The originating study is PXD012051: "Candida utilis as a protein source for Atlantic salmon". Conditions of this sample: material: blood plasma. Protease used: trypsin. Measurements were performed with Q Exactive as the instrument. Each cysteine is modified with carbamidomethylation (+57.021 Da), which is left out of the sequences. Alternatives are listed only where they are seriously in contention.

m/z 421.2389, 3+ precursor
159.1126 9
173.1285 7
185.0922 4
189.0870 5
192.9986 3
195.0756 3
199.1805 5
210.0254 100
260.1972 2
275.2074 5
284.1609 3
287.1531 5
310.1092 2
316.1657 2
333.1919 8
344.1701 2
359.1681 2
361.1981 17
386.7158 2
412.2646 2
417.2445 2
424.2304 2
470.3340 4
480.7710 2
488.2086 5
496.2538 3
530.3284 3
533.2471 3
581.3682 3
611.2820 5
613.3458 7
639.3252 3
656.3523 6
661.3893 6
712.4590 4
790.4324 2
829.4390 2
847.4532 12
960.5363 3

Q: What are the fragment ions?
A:
- 275.2074: y2 +KK
- 661.3893: y6
- 790.4324: y7 +E
- 847.4532: y8 +G
- 424.2304: y8++
- 960.5363: y9 +L
- 480.7710: y9++
- 189.0870: b2 +TS
- 386.7158: y7-H2O++
- 829.4390: y8-H2O
- 284.1609: b3-H2O

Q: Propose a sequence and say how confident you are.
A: {"TSILGEGDTIKK": "99%"}

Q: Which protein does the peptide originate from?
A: Apolipoprotein F (APOF, B5X1J5), residues 38 to 49.

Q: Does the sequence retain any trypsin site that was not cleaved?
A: 1 missed: after K11.